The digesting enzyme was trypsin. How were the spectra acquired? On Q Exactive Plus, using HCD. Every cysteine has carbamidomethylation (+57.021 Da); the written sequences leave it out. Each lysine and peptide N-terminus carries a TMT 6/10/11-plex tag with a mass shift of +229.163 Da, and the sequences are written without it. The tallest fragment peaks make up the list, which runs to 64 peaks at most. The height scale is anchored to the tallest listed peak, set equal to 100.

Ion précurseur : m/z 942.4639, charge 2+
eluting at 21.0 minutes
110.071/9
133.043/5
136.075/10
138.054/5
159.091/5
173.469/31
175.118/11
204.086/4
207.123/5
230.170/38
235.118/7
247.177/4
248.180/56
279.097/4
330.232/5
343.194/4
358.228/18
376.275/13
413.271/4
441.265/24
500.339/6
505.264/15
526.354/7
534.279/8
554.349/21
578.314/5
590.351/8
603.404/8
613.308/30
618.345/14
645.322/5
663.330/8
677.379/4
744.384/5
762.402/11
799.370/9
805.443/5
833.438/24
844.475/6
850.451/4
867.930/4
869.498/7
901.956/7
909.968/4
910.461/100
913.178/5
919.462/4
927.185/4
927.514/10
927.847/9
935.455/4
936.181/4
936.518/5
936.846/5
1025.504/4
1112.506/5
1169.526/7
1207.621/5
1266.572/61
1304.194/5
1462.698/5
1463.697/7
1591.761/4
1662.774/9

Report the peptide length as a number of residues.
14 residues.

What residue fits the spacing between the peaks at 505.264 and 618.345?
The gap comes to 113.081. The residue that fits is leucine or isoleucine (L/I), residue mass 113.084.

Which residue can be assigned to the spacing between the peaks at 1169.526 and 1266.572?
The residue mass of proline (P) is 97.053, which matches the gap of 97.046.

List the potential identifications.
QM(+15.99)IPGPSEADYFQR
Chance of being right: 99%

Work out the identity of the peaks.
136.075 -> imm. Y, 175.118 -> y1+, 230.170 -> whole tag, 330.232 -> a1+, 358.228 -> b1+, 441.265 -> b2-CH4SO+, 505.264 -> b2+, 554.349 -> b3-CH4SO+, 590.351 -> a3+, 613.308 -> y4+, 618.345 -> b3+, 799.370 -> y6+, 910.461 -> parent-CH4SO++, 1112.506 -> y9+, 1169.526 -> y10+, 1266.572 -> y11+, 1462.698 -> y13-CH4SO+, 1463.697 -> y13-CH4SO+ 13C

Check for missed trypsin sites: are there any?
No.

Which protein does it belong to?
Uncharacterized protein (CTHT_0019630, G0S347, Chaetomium thermophilum), residues 73 to 86.

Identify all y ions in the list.
y1, y4, y6, y9, y10 and y11.

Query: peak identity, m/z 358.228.
The ion b1+ gives the peak at m/z 358.228; it corresponds to the first residue (Q), charge 1+.